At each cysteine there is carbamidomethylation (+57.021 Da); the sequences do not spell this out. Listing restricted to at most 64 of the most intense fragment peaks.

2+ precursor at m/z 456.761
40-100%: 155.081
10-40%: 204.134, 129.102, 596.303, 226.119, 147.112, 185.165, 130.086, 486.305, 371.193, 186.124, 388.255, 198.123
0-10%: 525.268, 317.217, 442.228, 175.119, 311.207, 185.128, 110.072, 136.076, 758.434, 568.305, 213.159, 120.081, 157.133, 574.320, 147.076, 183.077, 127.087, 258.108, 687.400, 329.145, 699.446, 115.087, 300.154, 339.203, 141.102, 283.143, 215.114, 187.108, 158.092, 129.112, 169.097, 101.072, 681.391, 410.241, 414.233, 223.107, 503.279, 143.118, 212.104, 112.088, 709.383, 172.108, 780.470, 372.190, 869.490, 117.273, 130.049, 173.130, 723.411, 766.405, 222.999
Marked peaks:
147.112 y1
204.134 y2
758.434 y8
155.081 b2
212.104 b3
283.143 b4
709.383 b8
766.405 b9
129.102 y1-H2O
130.086 y1-NH3
186.124 y2-H2O
187.108 y2-NH3
127.087 a2
681.391 a8
226.119 internal PGA
112.088 immonium R-NH3
129.112 immonium R
Call: GPGAGGRRGK (95%)
Modifications: none
Formula: C36H65N17O11
Theoretical neutral mass: 911.5049 Da
Share of listed intensity explained: 50%
Cleavages seen: 5 of 9
Residues the ladder does not order: G1-P2, G5-R8

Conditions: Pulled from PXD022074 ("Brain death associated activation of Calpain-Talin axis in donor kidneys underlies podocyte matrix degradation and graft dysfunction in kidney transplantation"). The sample material stems from Homo sapiens. Recorded for this sample: run type: fraction series; material: kidney cortex biopsy, pooled; fraction: gel slice 13. The protease used was trypsin. Instrument used: Q Exactive HF.